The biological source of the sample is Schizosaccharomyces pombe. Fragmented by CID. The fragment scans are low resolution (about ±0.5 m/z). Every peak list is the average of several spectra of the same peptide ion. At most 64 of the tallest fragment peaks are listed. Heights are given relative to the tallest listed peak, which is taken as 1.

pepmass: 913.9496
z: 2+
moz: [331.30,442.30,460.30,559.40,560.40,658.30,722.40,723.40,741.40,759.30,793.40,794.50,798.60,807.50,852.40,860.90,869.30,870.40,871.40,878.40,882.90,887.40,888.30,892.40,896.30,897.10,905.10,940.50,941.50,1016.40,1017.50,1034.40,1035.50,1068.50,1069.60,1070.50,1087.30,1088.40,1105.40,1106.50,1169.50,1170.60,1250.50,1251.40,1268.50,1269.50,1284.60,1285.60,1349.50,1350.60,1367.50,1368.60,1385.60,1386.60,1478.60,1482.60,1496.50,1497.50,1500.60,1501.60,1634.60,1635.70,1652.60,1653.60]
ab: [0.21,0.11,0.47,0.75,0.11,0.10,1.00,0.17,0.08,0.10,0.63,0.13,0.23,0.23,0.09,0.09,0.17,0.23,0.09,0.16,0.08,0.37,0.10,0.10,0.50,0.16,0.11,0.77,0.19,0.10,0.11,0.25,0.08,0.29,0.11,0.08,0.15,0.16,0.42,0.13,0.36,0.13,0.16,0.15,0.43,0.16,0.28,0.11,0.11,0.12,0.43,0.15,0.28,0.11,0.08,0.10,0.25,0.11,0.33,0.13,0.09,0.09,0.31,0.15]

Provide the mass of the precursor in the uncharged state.
Take the m/z, subtract 1.00728, multiply what remains by 2, and you get 1825.885 Da.

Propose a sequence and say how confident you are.
VNIDTDTQFAYVEGVR (very strong)

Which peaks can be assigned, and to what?
y(3)+ 331.30
y(4)+ 460.30
y(5)+ 559.40
y(6)+ 722.40
y(7)+ 793.40
y(8)+ 940.50
y(9)+ 1068.50
y(10)+ 1169.50
y(11)+ 1284.60
y(12)+ 1385.60
y(13)+ 1500.60
y(14)++ 807.50
b(4)+ 442.30
b(6)+ 658.30
b(7)+ 759.30
b(8)+ 887.40
b(9)+ 1034.40
b(10)+ 1105.40
b(11)+ 1268.50
b(12)+ 1367.50
b(13)+ 1496.50
b(15)+ 1652.60
y(13)-H2O+ 1482.60
b(7)-H2O+ 741.40
b(8)-H2O+ 869.30
b(8)-NH3+ 870.40
b(9)-H2O+ 1016.40
b(9)-NH3+ 1017.50
b(10)-NH3+ 1088.40
b(11)-H2O+ 1250.50
b(12)-H2O+ 1349.50
b(12)-NH3+ 1350.60
b(13)-H2O+ 1478.60
b(15)-H2O+ 1634.60
precursor-H2O++ 905.10
y(5)+ M+1 560.40
y(6)+ M+1 723.40
y(7)+ M+1 794.50
b(8)-NH3+ M+1 871.40
b(8)+ M+1 888.30
y(8)+ M+1 941.50
b(9)+ M+1 1035.50
y(9)+ M+1 1069.60
b(10)+ M+1 1106.50
y(10)+ M+1 1170.60
b(11)-H2O+ M+1 1251.40
b(11)+ M+1 1269.50
y(11)+ M+1 1285.60
b(12)+ M+1 1368.60
y(12)+ M+1 1386.60
b(13)+ M+1 1497.50
y(13)+ M+1 1501.60
b(15)+ M+1 1653.60